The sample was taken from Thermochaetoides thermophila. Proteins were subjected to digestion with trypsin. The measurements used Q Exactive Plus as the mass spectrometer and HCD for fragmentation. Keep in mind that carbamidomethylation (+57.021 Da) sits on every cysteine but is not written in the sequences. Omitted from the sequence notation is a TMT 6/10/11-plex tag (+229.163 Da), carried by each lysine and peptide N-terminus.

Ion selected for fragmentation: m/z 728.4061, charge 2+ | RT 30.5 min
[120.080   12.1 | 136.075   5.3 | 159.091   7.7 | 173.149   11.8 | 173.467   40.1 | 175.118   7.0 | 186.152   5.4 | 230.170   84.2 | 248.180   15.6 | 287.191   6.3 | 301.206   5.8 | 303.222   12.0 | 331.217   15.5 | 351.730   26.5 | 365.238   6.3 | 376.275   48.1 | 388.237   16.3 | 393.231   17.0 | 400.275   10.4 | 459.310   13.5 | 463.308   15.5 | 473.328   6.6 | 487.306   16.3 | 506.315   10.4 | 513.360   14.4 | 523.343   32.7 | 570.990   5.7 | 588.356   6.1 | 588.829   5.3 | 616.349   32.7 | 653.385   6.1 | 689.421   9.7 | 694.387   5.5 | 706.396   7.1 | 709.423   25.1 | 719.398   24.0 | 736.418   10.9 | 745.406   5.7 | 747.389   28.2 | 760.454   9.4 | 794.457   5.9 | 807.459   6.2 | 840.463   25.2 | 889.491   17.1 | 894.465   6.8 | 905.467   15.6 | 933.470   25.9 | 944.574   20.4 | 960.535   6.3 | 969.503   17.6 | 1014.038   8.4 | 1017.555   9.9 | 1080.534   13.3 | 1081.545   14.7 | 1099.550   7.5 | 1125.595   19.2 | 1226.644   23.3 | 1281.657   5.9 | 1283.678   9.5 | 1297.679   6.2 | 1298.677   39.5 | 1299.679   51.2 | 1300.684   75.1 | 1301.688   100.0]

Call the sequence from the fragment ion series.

Precursor m/z = 728.4061, charge = 2+, neutral mass = 1454.798 Da.

y-ion series, C-terminus onward, starting at 19.018 (water plus a proton):
y1 376.275: +357.257 = K(+229.16)
y2 523.343: +147.068 = F
y3 709.423: +186.080 = W
y4 840.463: +131.040 = M
y5 969.503: +129.040 = E
y 1125.595: +156.092 = maybe R, or G + V; order not shown
Last y ion to whole peptide (MH+): 330.21 = T with the terminal +229.16

b ions read from the N-terminal end; the starting point is a proton (1.007):
b1 331.217: +330.210 = T with the terminal +229.16
b2 388.237: +57.020 = G
b3 487.306: +99.069 = V
b4 616.349: +129.043 = E
b5 747.389: +131.040 = M
b6 933.470: +186.081 = W
b7 1080.534: +147.064 = F
From the last b ion to the whole peptide (MH+, less water): 357.26 = K(+229.16)

The spectrum matches TGVEMWFK, whose calculated mass is 1454.800 Da.

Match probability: 99%
Fragment ions:
376.28 y1
523.34 y2
709.42 y3
840.46 y4
969.50 y5
1125.60 y7
331.22 b1
388.24 b2
487.31 b3
616.35 b4
747.39 b5
933.47 b6
1080.53 b7
506.32 y2-NH3
303.22 a1
459.31 a3
588.36 a4
719.40 precursor-H2O(2+)
120.08 F immonium
159.09 W immonium
230.17 intact tag
1081.55 b7 isotope
Probably co-isolated: AAFGLAEAGFNTACISK, 3+, precursor 729.39. Ions: y2 463.31, b5 689.42, y4 736.42, b6 760.45, y5 807.46, b7 889.49, b8 960.54, b9 1017.56, y9 1226.64, y10 1297.68